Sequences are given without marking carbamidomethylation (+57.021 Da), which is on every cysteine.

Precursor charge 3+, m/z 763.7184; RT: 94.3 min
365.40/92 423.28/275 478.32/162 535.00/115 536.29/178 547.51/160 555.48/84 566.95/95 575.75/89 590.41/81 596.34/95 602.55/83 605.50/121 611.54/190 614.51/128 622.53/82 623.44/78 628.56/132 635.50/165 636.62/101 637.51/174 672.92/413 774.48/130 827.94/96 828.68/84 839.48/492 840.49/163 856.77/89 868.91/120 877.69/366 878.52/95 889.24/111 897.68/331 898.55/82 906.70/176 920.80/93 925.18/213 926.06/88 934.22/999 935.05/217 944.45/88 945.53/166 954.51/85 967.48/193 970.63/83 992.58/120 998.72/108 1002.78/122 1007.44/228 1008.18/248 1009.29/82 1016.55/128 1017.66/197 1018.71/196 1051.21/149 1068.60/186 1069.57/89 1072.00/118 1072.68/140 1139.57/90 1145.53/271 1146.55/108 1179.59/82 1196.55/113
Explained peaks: y3 at 423.28, b4 at 478.32, y9 2+ at 535.00, y4 at 536.29, b10 2+ at 547.51, b11-H2O 2+ at 566.95, b11 2+ at 575.75, b12 2+ at 611.54, y5 at 635.50, b16 2+ at 827.94, y7 at 839.48, y7 13C at 840.49, b17 2+ at 877.69, y17-H2O 2+ at 897.68, y17 2+ at 906.70, b18-H2O 2+ at 925.18, b18 2+ at 934.22, y8 at 967.48, b9 at 992.58, b19-H2O 2+ at 998.72, y9 at 1068.60, y9 13C at 1069.57, b20 2+ at 1072.00, y10 at 1139.57, y11 at 1196.55
Interpretation: VHQIPSAMQTGATQGM[+15.9949]VLFEK (prob. 0.99)
Mods: oxidation on M16; Precursor mass error: +1.8 ppm; Intensity explained: 51%; Backbone bonds with an ion: 11 of 20; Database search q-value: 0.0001; Measured neutral mass: 2288.133 Da; Stretches of unproven order: V1-I4, P5-Q9, G15-M16, F19-E20

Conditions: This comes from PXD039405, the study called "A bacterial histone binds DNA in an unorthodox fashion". The sample: organism: Bdellovibrio bacteriovorus; material: cells; extract: sucrose gradient top fraction (soluble cytosolic proteins); method: LTQ Orbitrap Velos, CID, 120 min stepped gradient. Proteins were cut into peptides with trypsin. Fragmented by CID. Fragment m/z values are accurate only to about 0.5.